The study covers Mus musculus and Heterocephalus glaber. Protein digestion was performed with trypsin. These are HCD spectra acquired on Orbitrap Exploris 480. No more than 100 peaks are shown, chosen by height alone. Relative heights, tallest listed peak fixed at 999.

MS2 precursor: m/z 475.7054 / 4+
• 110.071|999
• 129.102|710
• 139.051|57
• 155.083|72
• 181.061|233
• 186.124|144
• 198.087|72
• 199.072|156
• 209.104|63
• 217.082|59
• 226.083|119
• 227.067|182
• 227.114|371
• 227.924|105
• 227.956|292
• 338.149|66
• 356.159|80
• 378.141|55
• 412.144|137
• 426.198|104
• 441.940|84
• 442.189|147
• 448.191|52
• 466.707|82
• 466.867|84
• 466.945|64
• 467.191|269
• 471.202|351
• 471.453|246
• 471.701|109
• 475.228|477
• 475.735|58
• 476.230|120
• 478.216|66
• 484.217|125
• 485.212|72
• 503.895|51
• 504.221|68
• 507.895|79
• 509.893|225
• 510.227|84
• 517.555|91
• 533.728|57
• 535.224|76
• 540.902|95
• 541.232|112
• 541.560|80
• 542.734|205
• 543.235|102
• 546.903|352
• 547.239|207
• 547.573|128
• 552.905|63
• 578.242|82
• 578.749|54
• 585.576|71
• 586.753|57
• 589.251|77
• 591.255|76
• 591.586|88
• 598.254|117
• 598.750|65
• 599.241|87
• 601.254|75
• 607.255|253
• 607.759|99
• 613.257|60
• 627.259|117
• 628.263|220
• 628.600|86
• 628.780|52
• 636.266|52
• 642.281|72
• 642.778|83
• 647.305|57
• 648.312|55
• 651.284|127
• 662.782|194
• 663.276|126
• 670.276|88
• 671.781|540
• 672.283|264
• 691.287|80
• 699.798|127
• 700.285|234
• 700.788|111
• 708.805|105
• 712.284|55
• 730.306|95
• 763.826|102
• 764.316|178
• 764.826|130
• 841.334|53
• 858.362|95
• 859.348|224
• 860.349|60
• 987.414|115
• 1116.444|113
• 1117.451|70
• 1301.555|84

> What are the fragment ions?
227.114	y2
356.159	y3
484.217	y4
599.241	y5
670.276	y6
478.216	y8 2+
542.734	y9 2+
607.255	y10 2+
671.781	y11 2+
448.191	y11 3+
509.893	y13 3+
552.905	y14 3+
591.255	y15 3+
1301.555	b11
651.284	b11 2+
708.805	b12 2+
209.104	y2-H2O
338.149	y3-H2O
467.191	y4-NH3
533.728	y9-H2O 2+
598.254	y10-H2O 2+
662.782	y11-H2O 2+
226.083	b2-H2O
227.067	b2-NH3
412.144	b4-H2O
541.232	b5-NH3
642.281	b11-H2O 2+
642.778	b11-NH3 2+
699.798	b12-H2O 2+
700.285	b12-NH3 2+
763.826	b13-H2O 2+
764.316	b13-NH3 2+
471.202	precursor-H2O 4+
471.453	precursor-NH3 4+
186.124	GK internal
110.071	imm H
471.701	precursor-NH3 4+ isotope
510.227	y13 3+ isotope
543.235	y9 2+ isotope
591.586	y15 3+ isotope
598.750	y10-H2O 2+ isotope
607.759	y10 2+ isotope
672.283	y11 2+ isotope
700.788	b12-NH3 2+ isotope

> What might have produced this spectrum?
* QDEGKEEEREADQEHA: near certain, 99%